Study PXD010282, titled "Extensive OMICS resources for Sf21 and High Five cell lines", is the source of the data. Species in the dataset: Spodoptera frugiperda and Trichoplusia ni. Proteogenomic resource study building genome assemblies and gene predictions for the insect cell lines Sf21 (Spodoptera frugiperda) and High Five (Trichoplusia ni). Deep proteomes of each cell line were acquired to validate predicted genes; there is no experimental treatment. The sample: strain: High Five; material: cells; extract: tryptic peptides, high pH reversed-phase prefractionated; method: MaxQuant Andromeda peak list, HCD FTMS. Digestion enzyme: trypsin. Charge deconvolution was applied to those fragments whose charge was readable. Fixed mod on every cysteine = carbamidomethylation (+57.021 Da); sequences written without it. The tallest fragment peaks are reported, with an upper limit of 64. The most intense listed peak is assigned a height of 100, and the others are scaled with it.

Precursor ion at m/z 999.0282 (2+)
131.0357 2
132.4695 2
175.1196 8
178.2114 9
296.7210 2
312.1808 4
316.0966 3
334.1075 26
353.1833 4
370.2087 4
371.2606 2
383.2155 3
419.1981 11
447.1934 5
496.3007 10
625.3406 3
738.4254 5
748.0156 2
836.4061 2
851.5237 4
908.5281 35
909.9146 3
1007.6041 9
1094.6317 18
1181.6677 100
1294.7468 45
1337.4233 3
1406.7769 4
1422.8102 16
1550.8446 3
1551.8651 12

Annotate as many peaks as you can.
175.1196 (y1 +R), 312.1808 (y2 +H), 383.2155 (y3 +A), 496.3007 (y4 +L), 625.3406 (y5 +E), 738.4254 (y6 +L), 851.5237 (y7 +L), 908.5281 (y8 +G), 1007.6041 (y9 +V), 1094.6317 (y10 +S), 1181.6677 (y11 +S), 1294.7468 (y12 +I), 1422.8102 (y13 +Q), 1550.8446 (y14 +Q), 334.1075 (b3 +MSD), 447.1934 (b4 +I), 316.0966 (b3-H2O), 419.1981 (a4), 370.2087 (int(IQQ))

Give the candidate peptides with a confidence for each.
MSDIQQISSVGLLELAHR [secure, 99%]

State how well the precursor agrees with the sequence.
m/z (calc) = 999.0279; error = +0.3 ppm.

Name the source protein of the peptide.
protein O-GlcNAc transferase (LOC113498372, A0A7E5W1N0, Trichoplusia ni), residues 41 to 58.

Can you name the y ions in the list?
y1, y2, y3, y4, y5, y6, y7, y8, y9, y10, y11, y12, y13 and y14.